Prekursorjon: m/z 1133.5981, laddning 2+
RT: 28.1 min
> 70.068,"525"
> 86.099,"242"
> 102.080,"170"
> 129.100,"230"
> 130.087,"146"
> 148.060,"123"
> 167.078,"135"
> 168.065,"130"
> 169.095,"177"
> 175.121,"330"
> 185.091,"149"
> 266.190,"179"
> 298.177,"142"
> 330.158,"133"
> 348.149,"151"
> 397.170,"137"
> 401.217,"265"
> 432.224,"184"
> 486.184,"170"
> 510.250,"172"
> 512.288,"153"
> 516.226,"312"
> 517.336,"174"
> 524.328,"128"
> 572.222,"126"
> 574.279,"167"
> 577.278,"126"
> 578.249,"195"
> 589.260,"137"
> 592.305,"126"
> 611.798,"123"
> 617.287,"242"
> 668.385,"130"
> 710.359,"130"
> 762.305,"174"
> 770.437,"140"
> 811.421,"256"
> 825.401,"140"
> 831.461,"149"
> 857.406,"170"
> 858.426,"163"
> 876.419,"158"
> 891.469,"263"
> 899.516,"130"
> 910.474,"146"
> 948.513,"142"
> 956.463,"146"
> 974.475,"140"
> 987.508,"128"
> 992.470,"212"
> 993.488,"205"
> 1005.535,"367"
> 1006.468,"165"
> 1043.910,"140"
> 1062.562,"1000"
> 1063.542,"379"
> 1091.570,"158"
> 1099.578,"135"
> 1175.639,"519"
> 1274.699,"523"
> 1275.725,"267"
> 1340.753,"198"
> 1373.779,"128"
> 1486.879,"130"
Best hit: YTTLDADLVVIGGGPGGYVASIK
Conf.: fairly high
Mods: none | Chemical formula: C103H164N24O33 | Theoretical neutral mass: 2265.1893 Da | Explained intensity: 41% | Bond coverage: 9 of 22 | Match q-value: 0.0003 | Protein match: Dihydrolipoyl dehydrogenase (LOC102655391, A0A7M7MTH1) | Location: 34-56 | Precursor neutral mass: 2265.182 Da | Order not shown by the fragments: Y1-D7, P15-Y18, V19-K23
Marked peaks: Imm-P at 70.068, Imm-L/I at 86.099, y1-H2O+ at 129.100, y1-NH3+ at 130.087, b3-H2O+ at 348.149, y5+ at 517.336, y9+ at 891.469, y10+ at 948.513, b9-H2O+ at 974.475, y11-H2O+ at 987.508, b9+ at 992.470, b9+ M+1 at 993.488, y11+ at 1005.535, y12+ at 1062.562, b10+ at 1091.570, y13+ at 1175.639, y14+ at 1274.699, y15+ at 1373.779, y16+ at 1486.879

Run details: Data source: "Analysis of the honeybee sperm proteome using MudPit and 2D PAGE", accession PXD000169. Species: Apis mellifera. Recorded for this sample: material: sperm; time: adult male, 2-3 weeks after emergence; method: MudPIT, strong cation exchange then C18, Agilent QTOF. The peptides result from digestion with trypsin.